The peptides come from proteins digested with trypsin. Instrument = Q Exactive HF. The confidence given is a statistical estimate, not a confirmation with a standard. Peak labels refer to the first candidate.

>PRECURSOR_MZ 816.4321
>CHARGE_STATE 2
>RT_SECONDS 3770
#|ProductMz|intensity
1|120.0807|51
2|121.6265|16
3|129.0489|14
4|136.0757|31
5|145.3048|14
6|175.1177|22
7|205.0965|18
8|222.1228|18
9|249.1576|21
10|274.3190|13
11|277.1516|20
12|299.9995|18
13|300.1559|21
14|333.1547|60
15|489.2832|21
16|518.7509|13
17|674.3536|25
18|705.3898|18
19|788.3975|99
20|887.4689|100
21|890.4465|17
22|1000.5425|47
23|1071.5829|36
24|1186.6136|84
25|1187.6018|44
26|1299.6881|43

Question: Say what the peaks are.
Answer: 175.1177 is y1 +R, 489.2832 is y5, 674.3536 is y7 +NA, 788.3975 is y8 +N, 887.4689 is y9 +V, 1000.5425 is y10 +L, 1071.5829 is y11 +A, 1186.6136 is y12 +D, 205.0965 is b2 +FG, 333.1547 is b3 +Q, 1299.6881 is b13, 705.3898 is y14-H2O^2, 300.1559 is internal LDA, 120.0807 is immonium F

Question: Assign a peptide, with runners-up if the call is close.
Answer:
  FGQLDALVNNAGVASR | secure

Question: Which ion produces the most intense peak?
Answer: The identity of the m/z 887.4689 peak is y9: the last 9 residues (VNNAGVASR), charge 1+.

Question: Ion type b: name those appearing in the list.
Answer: b2, b3 and b13.